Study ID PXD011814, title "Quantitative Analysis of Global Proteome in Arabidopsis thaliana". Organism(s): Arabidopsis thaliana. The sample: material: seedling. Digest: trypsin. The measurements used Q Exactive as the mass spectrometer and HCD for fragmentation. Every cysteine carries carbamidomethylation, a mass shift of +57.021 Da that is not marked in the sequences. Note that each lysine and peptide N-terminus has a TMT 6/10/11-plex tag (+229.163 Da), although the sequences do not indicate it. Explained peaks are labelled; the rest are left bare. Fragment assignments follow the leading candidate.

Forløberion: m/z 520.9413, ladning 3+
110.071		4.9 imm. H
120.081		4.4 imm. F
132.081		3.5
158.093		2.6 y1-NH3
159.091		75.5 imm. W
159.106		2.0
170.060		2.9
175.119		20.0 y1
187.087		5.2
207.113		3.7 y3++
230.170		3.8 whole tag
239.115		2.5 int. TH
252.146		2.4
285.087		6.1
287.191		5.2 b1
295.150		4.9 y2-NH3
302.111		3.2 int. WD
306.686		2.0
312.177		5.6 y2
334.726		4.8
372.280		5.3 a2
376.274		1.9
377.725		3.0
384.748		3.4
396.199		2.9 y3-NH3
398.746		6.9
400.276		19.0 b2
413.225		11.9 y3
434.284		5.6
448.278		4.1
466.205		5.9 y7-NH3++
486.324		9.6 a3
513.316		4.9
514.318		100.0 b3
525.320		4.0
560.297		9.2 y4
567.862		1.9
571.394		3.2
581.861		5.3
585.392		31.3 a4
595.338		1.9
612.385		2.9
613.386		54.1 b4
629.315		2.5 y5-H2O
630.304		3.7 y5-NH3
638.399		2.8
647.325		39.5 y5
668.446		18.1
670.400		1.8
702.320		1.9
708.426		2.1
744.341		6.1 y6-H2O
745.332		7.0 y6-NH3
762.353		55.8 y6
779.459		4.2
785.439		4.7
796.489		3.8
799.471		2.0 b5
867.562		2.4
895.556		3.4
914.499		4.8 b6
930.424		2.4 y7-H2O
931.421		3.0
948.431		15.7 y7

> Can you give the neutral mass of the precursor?
1559.802 Da = 3 × (m/z − 1.00728).

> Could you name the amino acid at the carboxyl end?
R = arginine.

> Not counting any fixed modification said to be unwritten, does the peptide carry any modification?
No, none.

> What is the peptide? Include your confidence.
#1 GLNVWDSFTHR - 0.99
Further peaks fit a co-eluting peptide: RPELAVPGLLLR [z=3] - y5 571.39, y6 668.45, b5 796.49, b6 895.56